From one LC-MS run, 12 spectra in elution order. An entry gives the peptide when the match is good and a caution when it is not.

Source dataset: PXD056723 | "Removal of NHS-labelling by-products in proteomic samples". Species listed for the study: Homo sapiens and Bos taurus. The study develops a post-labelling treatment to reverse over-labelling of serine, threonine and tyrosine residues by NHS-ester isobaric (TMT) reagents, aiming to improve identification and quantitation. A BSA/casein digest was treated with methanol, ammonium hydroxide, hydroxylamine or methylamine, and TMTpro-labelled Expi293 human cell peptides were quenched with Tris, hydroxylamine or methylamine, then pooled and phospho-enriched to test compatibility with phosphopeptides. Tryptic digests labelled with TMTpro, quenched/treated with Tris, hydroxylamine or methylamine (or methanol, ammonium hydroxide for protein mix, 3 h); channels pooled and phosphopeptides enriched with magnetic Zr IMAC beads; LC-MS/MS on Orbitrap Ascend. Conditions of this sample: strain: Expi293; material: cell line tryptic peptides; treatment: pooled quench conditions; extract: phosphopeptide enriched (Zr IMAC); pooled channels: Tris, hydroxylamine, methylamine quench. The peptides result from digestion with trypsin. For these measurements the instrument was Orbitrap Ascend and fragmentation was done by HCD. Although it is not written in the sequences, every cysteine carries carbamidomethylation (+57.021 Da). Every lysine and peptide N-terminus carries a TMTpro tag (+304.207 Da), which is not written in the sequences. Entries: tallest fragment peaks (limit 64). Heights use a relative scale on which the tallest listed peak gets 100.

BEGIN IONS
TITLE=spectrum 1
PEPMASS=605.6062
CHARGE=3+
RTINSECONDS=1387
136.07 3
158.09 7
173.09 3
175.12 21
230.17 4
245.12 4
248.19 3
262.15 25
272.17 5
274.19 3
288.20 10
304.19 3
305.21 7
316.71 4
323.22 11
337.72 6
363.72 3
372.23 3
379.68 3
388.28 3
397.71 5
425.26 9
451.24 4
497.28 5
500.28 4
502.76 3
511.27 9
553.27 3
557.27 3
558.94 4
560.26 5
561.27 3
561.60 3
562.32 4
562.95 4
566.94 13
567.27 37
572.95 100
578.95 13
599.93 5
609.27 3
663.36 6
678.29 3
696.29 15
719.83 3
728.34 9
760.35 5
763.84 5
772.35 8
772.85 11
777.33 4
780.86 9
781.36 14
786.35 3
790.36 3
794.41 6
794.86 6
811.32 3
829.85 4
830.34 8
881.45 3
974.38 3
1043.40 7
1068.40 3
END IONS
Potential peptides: {"RGRS[+79.9663]YDSSMESR": "confident, 99%"}
Molecular formula: C63[13C]7H117N22[15N]2O28PS
Assigned peaks: 136.07 imm. Y, 158.09 y1-NH3, 175.12 y1, 245.12 y2-NH3, 262.15 y2, 305.21 tag ion, 337.72 b3 2+, 372.23 b4-H3PO4 2+, 511.27 b6-H3PO4 2+, 560.26 b6 2+, 572.95 precursor-H3PO4 3+, 599.93 precursor-NH3 3+, 609.27 y5, 678.29 y6-H2O, 696.29 y6, 728.34 b10-H3PO4 2+, 777.33 b10 2+, 811.32 y7, 974.38 y8, 1043.40 y9-H3PO4

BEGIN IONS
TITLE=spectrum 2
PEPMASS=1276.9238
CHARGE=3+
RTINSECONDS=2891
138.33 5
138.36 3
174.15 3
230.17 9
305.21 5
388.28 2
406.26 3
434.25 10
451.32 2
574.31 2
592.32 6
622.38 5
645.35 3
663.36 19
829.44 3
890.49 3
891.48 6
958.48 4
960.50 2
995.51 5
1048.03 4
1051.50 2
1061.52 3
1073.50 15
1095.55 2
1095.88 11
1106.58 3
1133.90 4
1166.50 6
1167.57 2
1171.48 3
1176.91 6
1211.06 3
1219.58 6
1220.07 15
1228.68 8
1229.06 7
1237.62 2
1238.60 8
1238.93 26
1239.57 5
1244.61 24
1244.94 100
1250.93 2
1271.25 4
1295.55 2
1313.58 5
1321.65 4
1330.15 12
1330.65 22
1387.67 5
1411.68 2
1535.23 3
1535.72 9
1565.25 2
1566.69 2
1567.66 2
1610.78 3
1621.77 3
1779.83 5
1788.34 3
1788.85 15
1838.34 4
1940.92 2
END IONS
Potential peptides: {"EGTAPS[+79.9663]ENGETKAEEAQKTESVDNEGE": "probable, 85%"}
Molecular formula: C136[13C]21H254N35[15N]6O66P
Assigned peaks: 305.21 tag ion, 406.26 a1, 434.25 b1, 574.31 b3-H2O, 592.32 b3, 645.35 b4-H2O, 663.36 b4, 829.44 b6-H3PO4, 958.48 b7-H3PO4, 1271.25 precursor-NH3 3+, 1321.65 y19-NH3 2+, 1330.15 y19 2+, 1330.65 y19 2+ M+1, 1411.68 y10, 1535.23 y22 2+, 1610.78 y12

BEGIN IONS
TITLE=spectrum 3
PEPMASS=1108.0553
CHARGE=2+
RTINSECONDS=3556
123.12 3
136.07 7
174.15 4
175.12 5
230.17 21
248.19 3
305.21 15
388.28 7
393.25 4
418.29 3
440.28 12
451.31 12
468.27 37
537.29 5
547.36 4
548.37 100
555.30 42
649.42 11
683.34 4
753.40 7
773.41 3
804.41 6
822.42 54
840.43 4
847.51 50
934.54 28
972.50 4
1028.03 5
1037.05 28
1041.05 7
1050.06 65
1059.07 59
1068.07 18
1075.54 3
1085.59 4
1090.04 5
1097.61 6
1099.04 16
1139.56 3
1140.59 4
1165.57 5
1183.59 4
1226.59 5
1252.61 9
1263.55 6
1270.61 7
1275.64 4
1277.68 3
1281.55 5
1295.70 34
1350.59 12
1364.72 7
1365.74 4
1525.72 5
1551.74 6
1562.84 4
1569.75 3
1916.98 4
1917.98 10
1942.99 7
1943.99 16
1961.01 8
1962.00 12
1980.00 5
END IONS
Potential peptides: {"YSPTS[+79.9663]PTYSPTTPK": "confident, 98%"}
Molecular formula: C85[13C]14H154N17[15N]4O33P
Assigned peaks: 136.07 imm. Y, 305.21 tag ion, 440.28 a1, 451.31 y1, 468.27 b1, 537.29 b2-H2O, 548.37 y2, 555.30 b2, 649.42 y3, 753.40 b4, 822.42 b5-H3PO4, 847.51 y5, 934.54 y6, 1059.07 precursor-H3PO4 2+, 1097.61 y7, 1099.04 precursor-H2O 2+, 1183.59 b8-H3PO4, 1263.55 b8-H2O, 1270.61 b9-H3PO4, 1281.55 b8, 1295.70 y9, 1350.59 b9-H2O, 1364.72 y10-H3PO4, 1569.75 b12-H3PO4

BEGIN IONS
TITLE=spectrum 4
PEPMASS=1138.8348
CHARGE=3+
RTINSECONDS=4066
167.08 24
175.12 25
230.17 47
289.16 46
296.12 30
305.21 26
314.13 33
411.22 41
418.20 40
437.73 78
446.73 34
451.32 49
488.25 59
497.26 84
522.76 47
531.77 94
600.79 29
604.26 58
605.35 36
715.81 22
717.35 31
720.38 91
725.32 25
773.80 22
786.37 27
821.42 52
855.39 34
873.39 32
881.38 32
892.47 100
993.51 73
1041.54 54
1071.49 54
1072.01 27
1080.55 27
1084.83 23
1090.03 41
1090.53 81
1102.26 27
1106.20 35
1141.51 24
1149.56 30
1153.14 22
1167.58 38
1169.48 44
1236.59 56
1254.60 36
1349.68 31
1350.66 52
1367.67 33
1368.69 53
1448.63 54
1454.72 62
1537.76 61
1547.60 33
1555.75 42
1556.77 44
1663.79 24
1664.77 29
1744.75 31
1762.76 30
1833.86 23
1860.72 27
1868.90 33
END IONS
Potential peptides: {"NSVDTATSSSLSTPSEPLS[+79.9663]PTSS[+79.9663]LGEERN": "probable, 85%", "NSVDTATSSSLSTPSEPLS[+79.9663]PTS[+79.9663]SLGEERN": "unlikely, 10%"}
Molecular formula: C127[13C]7H223N35[15N]2O62P2
Assigned peaks (first sequence): 289.16 y2, 296.12 int(PSE-H2O), 305.21 tag ion, 314.13 int(PSE), 418.20 y3, 604.26 y5, 605.35 b3, 717.35 y6, 720.38 b4, 773.80 y13 2+, 786.37 y7-H3PO4, 821.42 b5, 873.39 y8-H3PO4, 881.38 y16-H3PO4 2+, 892.47 b6, 993.51 b7, 1071.49 y10-H3PO4, 1080.55 b8, 1149.56 b9-H2O, 1167.58 b9, 1169.48 y10, 1236.59 b10-H2O, 1254.60 b10, 1349.68 b11-H2O, 1350.66 b11-NH3, 1367.67 b11, 1448.63 y13-H3PO4, 1454.72 b12, 1537.76 b13-H2O, 1555.75 b13, 1868.90 b16

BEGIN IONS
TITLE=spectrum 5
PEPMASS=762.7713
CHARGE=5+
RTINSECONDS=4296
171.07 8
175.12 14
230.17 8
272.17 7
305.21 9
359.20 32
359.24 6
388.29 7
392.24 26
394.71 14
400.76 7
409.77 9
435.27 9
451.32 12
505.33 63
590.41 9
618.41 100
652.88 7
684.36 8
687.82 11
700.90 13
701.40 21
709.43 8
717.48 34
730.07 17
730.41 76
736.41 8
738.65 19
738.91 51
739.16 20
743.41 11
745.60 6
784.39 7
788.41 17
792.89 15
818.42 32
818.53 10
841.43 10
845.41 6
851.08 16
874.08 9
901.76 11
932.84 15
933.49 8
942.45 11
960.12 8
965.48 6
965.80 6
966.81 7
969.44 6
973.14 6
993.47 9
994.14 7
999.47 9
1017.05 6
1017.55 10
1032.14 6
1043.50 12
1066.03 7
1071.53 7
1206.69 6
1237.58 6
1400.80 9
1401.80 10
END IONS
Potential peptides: {"SLIVTSSTS[+79.9663]PTLPRPHS[+79.9663]PLHGHTGNSPLDSPR": "unlikely, 25%", "SLIVTS[+79.9663]STSPTLPRPHS[+79.9663]PLHGHTGNSPLDSPR": "unlikely, 10%", "SLIVTSS[+79.9663]TSPTLPRPHS[+79.9663]PLHGHTGNSPLDSPR": "unlikely, 10%", "SLIVTS[+79.9663]STS[+79.9663]PTLPRPHSPLHGHTGNSPLDSPR": "unlikely, 10%"}
Assigned peaks (first sequence): 175.12 y1, 272.17 y2, 305.21 tag ion, 359.20 y3, 392.24 b1, 505.33 b2, 590.41 a3, 618.41 b3, 684.36 y6, 687.82 y13 2+, 717.48 b4, 784.39 y15-NH3 2+, 792.89 y15 2+, 818.53 b5, 942.45 y9, 1043.50 y10, 1237.58 y12

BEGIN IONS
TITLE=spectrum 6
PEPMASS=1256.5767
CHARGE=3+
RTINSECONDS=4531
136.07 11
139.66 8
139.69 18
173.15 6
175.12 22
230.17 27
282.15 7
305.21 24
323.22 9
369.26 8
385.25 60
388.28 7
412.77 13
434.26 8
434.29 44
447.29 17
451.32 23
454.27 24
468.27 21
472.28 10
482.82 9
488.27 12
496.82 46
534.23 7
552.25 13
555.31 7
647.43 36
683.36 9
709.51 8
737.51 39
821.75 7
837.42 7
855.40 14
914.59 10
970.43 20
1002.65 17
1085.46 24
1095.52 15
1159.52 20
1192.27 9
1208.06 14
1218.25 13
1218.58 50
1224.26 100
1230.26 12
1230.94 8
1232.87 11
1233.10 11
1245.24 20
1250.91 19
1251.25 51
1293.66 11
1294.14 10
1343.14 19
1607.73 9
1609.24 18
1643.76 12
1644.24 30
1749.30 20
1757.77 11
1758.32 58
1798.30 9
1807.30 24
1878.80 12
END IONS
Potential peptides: {"YSQGDDDGSSSSGGSSVAGSQSTLFKDS[+79.9663]PLR": "probable, 85%"}
Molecular formula: C141[13C]14H246N39[15N]4O63P
Assigned peaks: 175.12 y1, 305.21 tag ion, 385.25 y3, 454.27 y4-H3PO4, 468.27 b1, 534.23 y4-H2O, 552.25 y4, 555.31 b2, 683.36 b3, 855.40 b5, 970.43 b6, 1085.46 b7, 1250.91 precursor-NH3 3+, 1251.25 precursor-NH3 3+ M+1

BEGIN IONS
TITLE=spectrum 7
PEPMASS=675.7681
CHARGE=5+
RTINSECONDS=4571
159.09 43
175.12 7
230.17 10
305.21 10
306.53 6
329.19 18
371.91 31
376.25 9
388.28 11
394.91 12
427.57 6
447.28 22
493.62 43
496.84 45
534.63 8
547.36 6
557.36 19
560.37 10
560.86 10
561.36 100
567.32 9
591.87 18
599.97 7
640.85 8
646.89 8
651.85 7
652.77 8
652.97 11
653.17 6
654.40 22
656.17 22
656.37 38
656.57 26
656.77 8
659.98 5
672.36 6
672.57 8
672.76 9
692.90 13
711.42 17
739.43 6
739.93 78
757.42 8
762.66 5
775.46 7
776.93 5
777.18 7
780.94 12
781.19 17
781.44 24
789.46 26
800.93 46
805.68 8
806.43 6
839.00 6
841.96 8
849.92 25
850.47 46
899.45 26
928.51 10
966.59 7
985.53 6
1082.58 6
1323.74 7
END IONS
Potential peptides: {"AALKEWNGVVSESDS[+79.9663]PVKRPGR": "confident, 98%"}
Molecular formula: C127[13C]21H244N35[15N]6O45P
Assigned peaks: 159.09 imm. W, 175.12 y1, 305.21 tag ion, 306.53 y5 3+, 329.19 y3, 371.91 y7 3+, 376.25 b1, 427.57 y8 3+, 447.28 b2, 496.84 b4 2+, 557.36 y7 2+, 560.37 b3, 561.36 b5 2+, 591.87 y8-H3PO4 2+, 599.97 y13 3+, 654.40 b6 2+, 656.17 precursor-H3PO4 5+, 656.37 precursor-H3PO4 5+ M+1, 656.57 precursor-H3PO4 5+ M+2, 656.77 precursor-H3PO4 5+ M+3, 672.36 precursor-NH3 5+, 672.57 precursor-NH3 5+ M+1, 672.76 precursor-NH3 5+ M+2, 692.90 y10-H3PO4 2+, 711.42 b7 2+, 739.93 b8 2+, 757.42 y11-H3PO4 2+, 789.46 b9 2+, 800.93 y12-H3PO4 2+, 839.00 b10 2+, 849.92 y12 2+, 850.47 y13-H3PO4 2+, 899.45 y13 2+, 928.51 y15-H3PO4 2+, 985.53 y16-H3PO4 2+, 1082.58 b15-H3PO4 2+

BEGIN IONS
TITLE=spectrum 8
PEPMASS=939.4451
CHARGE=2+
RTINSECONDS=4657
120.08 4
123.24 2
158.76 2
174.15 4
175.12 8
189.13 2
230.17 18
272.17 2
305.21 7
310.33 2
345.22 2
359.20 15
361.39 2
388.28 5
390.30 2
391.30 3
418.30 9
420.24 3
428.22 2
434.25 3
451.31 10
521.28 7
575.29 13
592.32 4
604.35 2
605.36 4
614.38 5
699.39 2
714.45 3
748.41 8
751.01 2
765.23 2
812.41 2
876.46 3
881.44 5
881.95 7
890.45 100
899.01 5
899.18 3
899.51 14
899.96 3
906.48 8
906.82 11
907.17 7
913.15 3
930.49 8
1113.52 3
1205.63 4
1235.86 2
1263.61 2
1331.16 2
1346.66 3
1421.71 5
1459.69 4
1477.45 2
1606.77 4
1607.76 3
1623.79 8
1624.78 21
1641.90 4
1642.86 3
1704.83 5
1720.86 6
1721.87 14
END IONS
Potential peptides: {"ESNLQLTDFS[+79.9663]PSR": "confident, 99%"}
Molecular formula: C71[13C]7H126N19[15N]2O30P
Assigned peaks: 120.08 imm. F, 175.12 y1, 305.21 tag ion, 359.20 y3, 428.22 y4-H3PO4, 434.25 b1, 521.28 b2, 575.29 y5-H3PO4, 748.41 b4, 876.46 b5, 890.45 precursor-H3PO4 2+, 1205.63 b8, 1346.66 y12-H3PO4, 1421.71 b10-H3PO4

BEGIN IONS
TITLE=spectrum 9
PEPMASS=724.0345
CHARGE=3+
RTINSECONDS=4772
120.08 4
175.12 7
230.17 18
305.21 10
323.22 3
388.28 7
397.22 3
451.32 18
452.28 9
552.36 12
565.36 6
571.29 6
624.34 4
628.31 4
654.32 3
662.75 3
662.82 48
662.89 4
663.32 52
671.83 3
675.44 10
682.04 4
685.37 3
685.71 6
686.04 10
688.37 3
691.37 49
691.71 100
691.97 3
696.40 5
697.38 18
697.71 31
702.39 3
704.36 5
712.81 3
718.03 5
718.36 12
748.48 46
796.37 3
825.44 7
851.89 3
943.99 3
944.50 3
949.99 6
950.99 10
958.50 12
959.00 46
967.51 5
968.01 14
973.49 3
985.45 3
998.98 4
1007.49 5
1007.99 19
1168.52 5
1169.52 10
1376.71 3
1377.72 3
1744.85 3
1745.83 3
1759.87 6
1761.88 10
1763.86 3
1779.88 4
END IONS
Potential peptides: {"FLMECRNS[+79.9663]PVTK": "confident, 99%"}
Molecular formula: C79[13C]14H155N20[15N]4O28PS2
Assigned peaks: 120.08 imm. F, 305.21 tag ion, 451.32 y1, 452.28 b1, 552.36 y2, 565.36 b2, 571.29 b6 2+, 624.34 y8-H3PO4 2+, 628.31 b7 2+, 662.82 b8-H3PO4 2+, 663.32 b8-H3PO4 2+ M+1, 691.37 precursor-H3PO4 3+, 691.71 precursor-H3PO4 3+ M+1, 696.40 b3, 718.03 precursor-H2O 3+, 718.36 precursor-H2O 3+ M+1, 748.48 y4, 825.44 b4, 1376.71 y9-H3PO4, 1377.72 y9-H3PO4 M+1

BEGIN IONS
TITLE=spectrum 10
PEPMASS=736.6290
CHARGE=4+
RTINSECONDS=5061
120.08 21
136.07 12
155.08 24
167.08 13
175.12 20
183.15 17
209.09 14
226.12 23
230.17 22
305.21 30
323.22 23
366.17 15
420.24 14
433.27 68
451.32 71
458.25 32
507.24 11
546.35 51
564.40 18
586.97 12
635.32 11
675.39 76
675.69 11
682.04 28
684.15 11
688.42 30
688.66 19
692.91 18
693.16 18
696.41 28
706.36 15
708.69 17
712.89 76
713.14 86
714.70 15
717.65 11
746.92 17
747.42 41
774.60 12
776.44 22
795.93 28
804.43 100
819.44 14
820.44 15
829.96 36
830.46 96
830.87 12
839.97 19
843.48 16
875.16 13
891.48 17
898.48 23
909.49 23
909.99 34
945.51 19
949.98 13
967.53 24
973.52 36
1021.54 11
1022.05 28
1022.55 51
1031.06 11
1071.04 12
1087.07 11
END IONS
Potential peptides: {"QLEEPGAGTPS[+79.9663]PVRLHALAGFQQR": "probable, 85%"}
Molecular formula: C120[13C]7H205N36[15N]2O40P
Assigned peaks: 120.08 imm. F, 175.12 y1, 226.12 int(PGA), 305.21 tag ion, 433.27 b1, 546.35 b2, 635.32 y5, 675.39 b3, 706.36 y6, 746.92 y13 2+, 776.44 a4, 804.43 b4, 819.44 y7, 820.44 y7 M+1, 829.96 y15-H3PO4 2+, 909.99 b15-H3PO4 2+, 949.98 b15-H2O 2+, 1021.54 y20-H3PO4 2+

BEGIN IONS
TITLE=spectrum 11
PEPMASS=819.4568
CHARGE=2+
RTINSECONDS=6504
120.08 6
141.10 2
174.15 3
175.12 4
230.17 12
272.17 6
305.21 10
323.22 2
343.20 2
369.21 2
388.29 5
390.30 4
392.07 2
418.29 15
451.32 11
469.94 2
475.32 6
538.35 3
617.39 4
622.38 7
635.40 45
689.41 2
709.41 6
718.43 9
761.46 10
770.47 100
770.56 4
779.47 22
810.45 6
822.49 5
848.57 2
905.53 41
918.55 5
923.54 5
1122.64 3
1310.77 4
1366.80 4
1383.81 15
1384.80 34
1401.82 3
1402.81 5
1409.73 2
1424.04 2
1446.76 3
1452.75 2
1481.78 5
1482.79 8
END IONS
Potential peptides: {"LGFSLT[+79.9663]PSK": "confident, 99%"}
Molecular formula: C60[13C]14H123N12[15N]4O22P
Assigned peaks: 120.08 imm. F, 305.21 tag ion, 390.30 a1, 418.29 b1, 451.32 y1, 475.32 b2, 538.35 y2, 617.39 y3-H2O, 622.38 b3, 635.40 y3, 709.41 b4, 718.43 y4-H3PO4, 770.47 precursor-H3PO4 2+, 810.45 precursor-H2O 2+, 822.49 b5, 905.53 b6-H3PO4, 918.55 y6-H3PO4, 1122.64 y8-H3PO4

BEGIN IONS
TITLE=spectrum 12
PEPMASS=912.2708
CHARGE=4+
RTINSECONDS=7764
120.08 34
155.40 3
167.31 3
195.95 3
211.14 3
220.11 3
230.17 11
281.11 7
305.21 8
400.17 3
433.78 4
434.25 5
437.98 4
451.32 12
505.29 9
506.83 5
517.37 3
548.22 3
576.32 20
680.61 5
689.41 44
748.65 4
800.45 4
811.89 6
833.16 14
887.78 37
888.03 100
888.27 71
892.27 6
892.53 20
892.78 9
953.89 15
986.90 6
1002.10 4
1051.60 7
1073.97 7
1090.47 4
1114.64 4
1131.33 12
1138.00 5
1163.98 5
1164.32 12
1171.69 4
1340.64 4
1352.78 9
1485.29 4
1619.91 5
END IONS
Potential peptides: {"EAALPPVS[+79.9663]PLKAALSEEELEKK": "probable, 90%"}
Molecular formula: C137[13C]28H278N29[15N]8O50P
Assigned peaks: 305.21 tag ion, 434.25 b1, 451.32 y1, 505.29 b2, 506.83 y3 2+, 576.32 b3, 689.41 b4, 800.45 y8 2+, 833.16 y14 3+, 887.78 precursor-H3PO4 4+, 888.03 precursor-H3PO4 4+ M+1, 888.27 precursor-H3PO4 4+ M+2, 1051.60 b8-H3PO4